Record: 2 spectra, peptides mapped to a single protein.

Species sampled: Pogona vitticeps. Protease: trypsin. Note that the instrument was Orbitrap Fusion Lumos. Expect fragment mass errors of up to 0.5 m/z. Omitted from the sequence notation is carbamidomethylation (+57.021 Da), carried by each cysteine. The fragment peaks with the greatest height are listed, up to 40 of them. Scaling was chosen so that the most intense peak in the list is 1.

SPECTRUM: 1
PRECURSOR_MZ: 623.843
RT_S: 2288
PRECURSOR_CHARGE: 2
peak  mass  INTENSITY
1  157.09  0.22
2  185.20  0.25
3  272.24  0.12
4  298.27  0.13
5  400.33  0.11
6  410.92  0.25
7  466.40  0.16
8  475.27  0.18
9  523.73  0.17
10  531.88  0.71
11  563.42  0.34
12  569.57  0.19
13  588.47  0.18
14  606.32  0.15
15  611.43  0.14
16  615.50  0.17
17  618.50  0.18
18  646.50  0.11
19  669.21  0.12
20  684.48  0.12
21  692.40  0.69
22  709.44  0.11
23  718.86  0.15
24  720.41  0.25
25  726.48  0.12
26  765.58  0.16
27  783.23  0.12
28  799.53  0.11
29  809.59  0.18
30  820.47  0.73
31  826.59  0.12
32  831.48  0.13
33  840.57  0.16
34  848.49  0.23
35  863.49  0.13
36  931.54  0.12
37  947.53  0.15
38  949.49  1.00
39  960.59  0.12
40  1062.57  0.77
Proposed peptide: AIIEKEYQPR
Confidence: 99%
Other possibilities: none
Fragment assignments: 157.09 (a2 or y1-H2O), 185.20 (b2), 272.24 (y2), 298.27 (b3), 400.33 (y3), 410.92 (y6++), 466.40 (y7-H2O++), 475.27 (y7++), 531.88 (y8++), 563.42 (y4), 588.47 (y9++), 684.48 (b6), 692.40 (y5), 820.47 (y6), 931.54 (y7-H2O), 947.53 (a8), 949.49 (y7), 1062.57 (y8)

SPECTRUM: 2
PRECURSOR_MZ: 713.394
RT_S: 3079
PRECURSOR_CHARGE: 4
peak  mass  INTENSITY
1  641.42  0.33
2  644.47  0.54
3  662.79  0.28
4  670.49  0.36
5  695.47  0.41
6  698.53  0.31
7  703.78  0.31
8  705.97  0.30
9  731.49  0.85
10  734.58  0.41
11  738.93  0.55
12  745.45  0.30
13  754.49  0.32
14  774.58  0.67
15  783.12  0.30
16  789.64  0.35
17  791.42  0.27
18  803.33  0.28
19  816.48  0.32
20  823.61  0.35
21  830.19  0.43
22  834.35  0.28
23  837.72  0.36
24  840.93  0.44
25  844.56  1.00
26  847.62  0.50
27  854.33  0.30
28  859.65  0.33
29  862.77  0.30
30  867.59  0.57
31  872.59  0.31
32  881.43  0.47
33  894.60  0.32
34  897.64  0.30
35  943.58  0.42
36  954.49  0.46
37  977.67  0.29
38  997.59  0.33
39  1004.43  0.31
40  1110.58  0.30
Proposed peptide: IREQNLQDIKTAGPQSQVLSGVVVDR
Confidence: 99%
Other possibilities: none
Fragment assignments: 641.42 (b5), 644.47 (y6), 705.97 (b12++), 731.49 (y7), 734.58 (b13++), 754.49 (b6), 783.12 (b14++), 844.56 (y8), 943.58 (y9), 954.49 (b17++), 997.59 (b8), 1004.43 (b18++), 1110.58 (b9)

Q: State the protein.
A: Alpha-adducin (ADD1, A0A6J0V1Q7).

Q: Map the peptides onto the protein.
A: IREQNLQDIKTAGPQSQVLSGVVVDR (536-561), AIIEKEYQPR (605-614).

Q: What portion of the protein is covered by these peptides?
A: 5%, that is 36 of 796 residues.